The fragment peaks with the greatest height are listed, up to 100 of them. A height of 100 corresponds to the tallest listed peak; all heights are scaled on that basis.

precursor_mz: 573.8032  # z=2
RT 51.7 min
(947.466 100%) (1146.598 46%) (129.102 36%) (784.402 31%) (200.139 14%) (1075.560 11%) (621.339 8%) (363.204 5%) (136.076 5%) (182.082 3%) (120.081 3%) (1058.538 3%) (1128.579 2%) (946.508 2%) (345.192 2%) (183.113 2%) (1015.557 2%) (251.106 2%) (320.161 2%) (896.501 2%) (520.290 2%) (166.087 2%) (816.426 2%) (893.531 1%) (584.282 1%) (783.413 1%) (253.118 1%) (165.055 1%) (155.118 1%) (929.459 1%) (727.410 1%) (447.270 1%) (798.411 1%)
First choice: AKYYTRITM - firm, 99%
Modifications: none; Chemical formula: C52H83N13O14S; Calculated monoisotopic mass: 1145.5903 Da; Error: +1.3 ppm; Bonds covered: 7 of 8; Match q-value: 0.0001; Protein match: 26S proteasome non-ATPase regulatory subunit 12 (PSMD12, O00232); Protein positions: 367-375
Assigned peaks: 251.106 y2, 520.290 y4, 621.339 y5, 784.402 y6, 947.466 y7, 1075.560 y8, 200.139 b2, 363.204 b3, 783.413 b6, 896.501 b7, 929.459 y7-H2O, 1058.538 y8-NH3, 183.113 b2-NH3, 345.192 b3-H2O, 1146.598 parent, 584.282 YYTR internal, 136.076 imm(Y)

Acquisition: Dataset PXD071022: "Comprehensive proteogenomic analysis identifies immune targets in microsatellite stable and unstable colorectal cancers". The sample originates from Homo sapiens. The sample: material: primary tumor tissue (colon); clinical group: colorectal adenocarcinoma; extract: HLA class I peptides (W6/32 immunoprecipitation). Prep note: protease digestion skipped. What were the spectra measured on? Orbitrap Ascend.